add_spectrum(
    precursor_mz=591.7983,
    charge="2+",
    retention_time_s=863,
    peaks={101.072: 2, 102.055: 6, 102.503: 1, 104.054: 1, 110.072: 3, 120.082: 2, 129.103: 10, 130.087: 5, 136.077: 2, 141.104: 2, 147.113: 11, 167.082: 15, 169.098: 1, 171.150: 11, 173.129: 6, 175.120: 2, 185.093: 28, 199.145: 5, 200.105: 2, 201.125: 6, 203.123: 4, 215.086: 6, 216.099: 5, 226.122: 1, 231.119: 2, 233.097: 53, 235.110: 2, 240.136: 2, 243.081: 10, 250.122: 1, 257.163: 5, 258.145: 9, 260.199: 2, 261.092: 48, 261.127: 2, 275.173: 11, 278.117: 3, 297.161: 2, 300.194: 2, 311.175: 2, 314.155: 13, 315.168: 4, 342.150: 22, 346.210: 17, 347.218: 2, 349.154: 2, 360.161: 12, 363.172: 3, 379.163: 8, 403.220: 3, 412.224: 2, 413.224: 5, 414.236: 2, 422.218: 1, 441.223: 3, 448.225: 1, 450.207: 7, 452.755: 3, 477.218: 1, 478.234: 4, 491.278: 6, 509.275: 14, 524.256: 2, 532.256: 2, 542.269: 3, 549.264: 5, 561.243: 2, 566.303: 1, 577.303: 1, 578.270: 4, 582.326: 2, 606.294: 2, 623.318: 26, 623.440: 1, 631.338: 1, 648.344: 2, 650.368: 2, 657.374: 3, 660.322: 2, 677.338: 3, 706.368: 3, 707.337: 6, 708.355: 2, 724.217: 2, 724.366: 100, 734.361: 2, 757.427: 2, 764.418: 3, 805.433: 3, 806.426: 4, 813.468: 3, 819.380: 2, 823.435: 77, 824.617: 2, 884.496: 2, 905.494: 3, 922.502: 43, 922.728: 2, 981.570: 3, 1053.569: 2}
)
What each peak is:
101.072	imm. Q
102.055	a1
104.054	imm. M
129.103	y1-H2O
130.087	y1-NH3
136.077	imm. Y
147.113	y1
171.150	internal VV-CO
173.129	internal VT-CO
199.145	internal VV
200.105	internal AQ
201.125	internal VT
203.123	internal MV-CO
216.099	internal TN
231.119	internal MV
233.097	a2
235.110	internal YA
243.081	b2-H2O
250.122	internal NY-CO
257.163	y2-H2O
258.145	y2-NH3
261.092	b2
275.173	y2
278.117	internal NY
300.194	internal VVT
315.168	internal VTN
342.150	b3-H2O
346.210	y3
349.154	internal NYA
360.161	b3
379.163	internal TNY
403.220	y7-H2O++
412.224	y7++
414.236	internal VVTN
441.223	b4-H2O
452.755	y8-H2O++
478.234	internal VTNY
509.275	y4
542.269	b5-H2O
606.294	y5-NH3
623.318	y5
707.337	y6-NH3
724.366	y6
819.380	b7-H2O
823.435	y7
922.502	y8
What it could be:
1. EMVVTNYAQK	very high
Modified residues: none
Molecular formula: C51H83N13O17S
Error: +5.9 ppm
Matched intensity: 76%
Bond coverage: 8 of 9
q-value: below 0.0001
Protein match: FmdE, Molybdenum formylmethanofuran dehydrogenase operon protein (DEACI_1467, A0A8S0XBR2)
Organism: Acididesulfobacillus acetoxydans
Neutral mass: 1181.582 Da

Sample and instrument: Species of origin: Acididesulfobacillus acetoxydans. Sample details: strain: DSM 29876; material: cells; medium: anoxic basal medium with glycerol and yeast extract; time: mid-exponential phase; treatment: nitrate as electron acceptor (20 mM nitrate). Peptides were produced with trypsin as the protease. Fragment spectra were generated by HCD and measured on Orbitrap Exploris 480.